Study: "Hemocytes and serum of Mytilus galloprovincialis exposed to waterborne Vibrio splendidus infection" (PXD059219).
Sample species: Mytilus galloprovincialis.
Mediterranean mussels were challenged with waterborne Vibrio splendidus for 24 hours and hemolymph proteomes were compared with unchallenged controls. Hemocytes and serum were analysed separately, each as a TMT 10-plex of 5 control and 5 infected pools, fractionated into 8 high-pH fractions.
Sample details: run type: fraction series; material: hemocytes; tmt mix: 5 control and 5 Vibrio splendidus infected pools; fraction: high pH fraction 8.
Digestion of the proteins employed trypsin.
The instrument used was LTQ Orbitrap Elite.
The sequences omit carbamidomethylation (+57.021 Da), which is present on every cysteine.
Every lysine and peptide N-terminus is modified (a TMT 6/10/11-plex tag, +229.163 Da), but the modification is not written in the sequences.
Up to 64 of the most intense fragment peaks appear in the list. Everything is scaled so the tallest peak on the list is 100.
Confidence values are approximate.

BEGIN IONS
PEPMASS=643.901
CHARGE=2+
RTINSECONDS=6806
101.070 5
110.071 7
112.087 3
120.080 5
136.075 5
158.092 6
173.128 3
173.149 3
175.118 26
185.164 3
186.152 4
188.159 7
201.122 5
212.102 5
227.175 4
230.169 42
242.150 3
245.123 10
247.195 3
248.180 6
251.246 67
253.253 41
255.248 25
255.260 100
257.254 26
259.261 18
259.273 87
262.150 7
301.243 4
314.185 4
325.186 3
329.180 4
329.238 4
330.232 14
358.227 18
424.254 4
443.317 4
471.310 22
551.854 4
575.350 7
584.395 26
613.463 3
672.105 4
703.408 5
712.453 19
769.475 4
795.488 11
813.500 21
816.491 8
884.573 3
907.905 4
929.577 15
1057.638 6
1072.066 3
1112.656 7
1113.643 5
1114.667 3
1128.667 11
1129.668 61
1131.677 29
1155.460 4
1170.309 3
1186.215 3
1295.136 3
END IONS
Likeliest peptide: QLLQTVISR - fairly confident
PTMs: only the fixed ones | Formula: C54[13C]4H104N15[15N]O16 | Share of listed intensity explained: 31% | Measured neutral mass: 1285.787 Da
Peak annotations: immonium Q = 101.07, immonium R-NH3 = 112.09, y1-NH3 = 158.09, y1 = 175.12, whole tag = 230.17, y2-NH3 = 245.12, y2 = 262.15, int QTV = 329.18, a1 = 330.23, b1 = 358.23, a2 = 443.32, b2 = 471.31, y5 = 575.35, b3 = 584.40, y6 = 703.41, b4 = 712.45, b5-H2O = 795.49, b5 = 813.50, y7 = 816.49, y8 = 929.58